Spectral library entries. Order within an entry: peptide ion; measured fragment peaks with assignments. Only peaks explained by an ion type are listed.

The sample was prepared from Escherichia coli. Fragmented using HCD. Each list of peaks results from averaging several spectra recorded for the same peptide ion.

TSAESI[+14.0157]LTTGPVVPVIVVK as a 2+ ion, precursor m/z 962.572
171.076 112 b2-H2O
201.087 60 int AE
242.113 120 b3-H2O
310.211 90 int PVI
361.171 56 a4
389.165 78 b4
458.187 321 b5-H2O
458.333 112 y4
476.198 73 b5
575.303 62 a6
585.289 295 b6-H2O
603.297 104 b6
654.455 999 y6
698.369 75 b7-H2O
949.644 640 y9
1006.665 677 y10
1107.718 441 y11
1208.762 615 y12
1321.844 473 y13
Confidence: 99%